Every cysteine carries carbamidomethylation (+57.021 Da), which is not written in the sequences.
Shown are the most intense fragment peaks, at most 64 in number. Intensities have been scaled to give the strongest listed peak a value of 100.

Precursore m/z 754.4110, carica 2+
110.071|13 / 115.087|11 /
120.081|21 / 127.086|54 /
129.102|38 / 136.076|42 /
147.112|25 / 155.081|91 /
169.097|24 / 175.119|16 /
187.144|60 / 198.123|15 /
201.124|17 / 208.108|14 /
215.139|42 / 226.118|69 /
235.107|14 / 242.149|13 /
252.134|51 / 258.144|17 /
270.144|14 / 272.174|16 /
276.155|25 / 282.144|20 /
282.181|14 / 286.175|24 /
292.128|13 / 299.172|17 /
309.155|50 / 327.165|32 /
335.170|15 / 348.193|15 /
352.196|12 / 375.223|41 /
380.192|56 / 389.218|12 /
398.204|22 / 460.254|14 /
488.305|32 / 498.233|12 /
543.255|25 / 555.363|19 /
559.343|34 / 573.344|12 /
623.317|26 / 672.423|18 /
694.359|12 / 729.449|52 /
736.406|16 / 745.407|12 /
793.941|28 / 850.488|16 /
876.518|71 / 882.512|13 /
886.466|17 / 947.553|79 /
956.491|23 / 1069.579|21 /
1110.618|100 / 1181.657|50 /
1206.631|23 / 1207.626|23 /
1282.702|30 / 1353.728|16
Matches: {"GPATAYAFGLAIVEK": "near certain"}
PTMs: none
Elemental formula: C71H110N16O20
Calculated monoisotopic mass: 1506.8082 Da
Mass error: -0.5 ppm
Share of listed intensity explained: 69%
Taxon: Nasonia vitripennis
Residues whose order the peaks leave open: G1-P2
Ion assignments:
1110.62  y10
155.08  b2
947.55  y9
876.52  y8
226.12  b3
380.19  b5-18
127.09  a2
729.45  y7
252.13  internal PAT-18
1181.66  y11
309.16  b4-18
136.08  immonium Y
375.22  y3
129.10  y1-18
559.34  y5
488.31  y4
327.17  b4
1282.70  y12
276.16  y2
147.11  y1
543.26  b6-18
169.10  internal PA
398.20  b5
120.08  immonium F
672.42  y6
299.17  a4
258.14  y2-18
1353.73  y13
198.12  a3
235.11  internal AY
270.14  internal PAT
208.11  b3-18
242.15  internal GLA
389.22  internal AFGL
745.41  parent-18^2

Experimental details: The biological source of the sample is Nasonia vitripennis. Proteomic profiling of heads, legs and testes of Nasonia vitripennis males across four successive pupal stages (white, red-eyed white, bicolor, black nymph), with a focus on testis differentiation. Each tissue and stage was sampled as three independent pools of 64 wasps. Enzymatic digestion was performed using trypsin. For these measurements the instrument was Q Exactive HF.